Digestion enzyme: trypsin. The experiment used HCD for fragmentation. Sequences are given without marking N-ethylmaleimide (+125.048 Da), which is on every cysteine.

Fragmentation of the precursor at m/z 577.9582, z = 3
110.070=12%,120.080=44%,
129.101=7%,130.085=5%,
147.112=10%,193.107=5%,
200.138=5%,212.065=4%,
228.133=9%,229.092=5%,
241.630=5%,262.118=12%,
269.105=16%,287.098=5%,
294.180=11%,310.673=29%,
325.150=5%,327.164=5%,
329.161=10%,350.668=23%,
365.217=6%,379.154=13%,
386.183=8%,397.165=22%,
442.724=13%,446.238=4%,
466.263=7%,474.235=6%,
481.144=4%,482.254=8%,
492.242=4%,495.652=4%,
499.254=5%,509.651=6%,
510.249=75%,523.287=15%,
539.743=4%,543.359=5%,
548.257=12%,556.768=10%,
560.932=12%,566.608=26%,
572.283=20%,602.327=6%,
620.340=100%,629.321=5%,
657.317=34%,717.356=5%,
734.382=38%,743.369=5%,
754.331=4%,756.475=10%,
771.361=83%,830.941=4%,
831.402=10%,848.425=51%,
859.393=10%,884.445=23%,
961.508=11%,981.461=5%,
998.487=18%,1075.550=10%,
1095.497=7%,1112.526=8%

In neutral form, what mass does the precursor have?
1730.853 Da; that is (m/z − 1.00728) times 3.

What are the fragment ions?
147.112 (y(1)); 294.180 (y(2)); 365.217 (y(3)); 466.263 (y(4)); 523.287 (y(5)); 620.340 (y(6)); 310.673 (y(6)++); 734.382 (y(7)); 848.425 (y(8)); 961.508 (y(9)); 1075.550 (y(10)); 269.105 (b(2)); 397.165 (b(3)); 510.249 (b(4)); 657.317 (b(5)); 329.161 (b(5)++); 771.361 (b(6)); 386.183 (b(6)++); 884.445 (b(7)); 442.724 (b(7)++); 998.487 (b(8)); 1112.526 (b(9)); 556.768 (b(9)++); 129.101 (y(1)-H2O); 130.085 (y(1)-NH3); 602.327 (y(6)-H2O); 717.356 (y(7)-NH3); 831.402 (y(8)-NH3); 379.154 (b(3)-H2O); 492.242 (b(4)-H2O); 754.331 (b(6)-NH3); 981.461 (b(8)-NH3); 1095.497 (b(9)-NH3); 548.257 (b(9)-NH3++); 482.254 (a(4)); 629.321 (a(5)); 743.369 (a(6)); 572.283 (precursor-NH3+++); 200.138 (internal-NL-CO); 228.133 (internal-NL); 229.092 (internal-NN); 262.118 (internal-FN); 327.164 (internal-PGTA); 474.235 (internal-PGTAF); 110.070 (H immonium); 120.080 (F immonium)

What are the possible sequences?
HMQIFNLNNPGTAFK [firm]